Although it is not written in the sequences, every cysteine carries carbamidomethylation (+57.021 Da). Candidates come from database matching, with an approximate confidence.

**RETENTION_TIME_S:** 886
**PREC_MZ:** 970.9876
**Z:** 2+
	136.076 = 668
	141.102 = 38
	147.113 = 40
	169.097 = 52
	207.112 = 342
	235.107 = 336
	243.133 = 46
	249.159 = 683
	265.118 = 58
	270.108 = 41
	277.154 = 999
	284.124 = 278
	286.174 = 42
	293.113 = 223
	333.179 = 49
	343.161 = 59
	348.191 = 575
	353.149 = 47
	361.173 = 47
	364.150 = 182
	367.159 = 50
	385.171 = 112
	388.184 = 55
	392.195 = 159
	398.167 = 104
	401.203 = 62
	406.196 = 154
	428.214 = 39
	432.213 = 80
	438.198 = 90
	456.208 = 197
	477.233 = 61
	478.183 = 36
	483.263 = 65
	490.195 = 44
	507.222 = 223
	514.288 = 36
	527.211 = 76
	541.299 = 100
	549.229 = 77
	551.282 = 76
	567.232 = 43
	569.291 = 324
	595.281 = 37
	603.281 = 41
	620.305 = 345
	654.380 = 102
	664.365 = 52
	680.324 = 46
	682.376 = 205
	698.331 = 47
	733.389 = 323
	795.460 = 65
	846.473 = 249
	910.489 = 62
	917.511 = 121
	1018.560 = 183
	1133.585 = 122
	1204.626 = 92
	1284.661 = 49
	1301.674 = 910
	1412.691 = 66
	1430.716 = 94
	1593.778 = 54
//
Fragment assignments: 147.113 is y1 +K; 392.195 is y3 +NM; 507.222 is y4 +D; 620.305 is y5 +L; 733.389 is y6 +L; 846.473 is y7 +L; 917.511 is y8 +A; 1018.560 is y9 +T; 1133.585 is y10 +D; 1204.626 is y11 +A; 1301.674 is y12 +P; 1430.716 is y13 +E; 1593.778 is y14 +Y; 277.154 is b2 +LY; 348.191 is b3 +A; 490.195 is y4-NH3; 603.281 is y5-NH3; 249.159 is a2; 141.102 is PA-CO internal; 169.097 is PA internal; 207.112 is YA-CO internal; 235.107 is YA internal; 265.118 is YE-CO internal; 284.124 is PAD internal; 286.174 is TAL internal; 293.113 is YE internal; 343.161 is LDN internal; 364.150 is AYE internal; 385.171 is PADT internal; 398.167 is YAY internal; 401.203 is DTAL internal; 456.208 is PADTA internal; 527.211 is YAYE internal; 569.291 is PADTAL internal; 136.076 is immonium Y
Suggested sequence: LYAYEPADTALLLDNMK, secure, 99%
PTMs: none
Molecular formula: C88H137N19O28S
Error: +0.3 ppm
Intensity explained: 81%
Backbone bonds with an ion: 14 of 16
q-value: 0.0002
Precursor neutral mass: 1939.961 Da
Residues whose order the peaks leave open: L1-Y2, N15-M16

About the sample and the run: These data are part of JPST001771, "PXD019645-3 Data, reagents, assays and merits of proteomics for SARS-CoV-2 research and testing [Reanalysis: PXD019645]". The sample: material: cells. Digest: trypsin. The spectra were recorded on Orbitrap Fusion Lumos.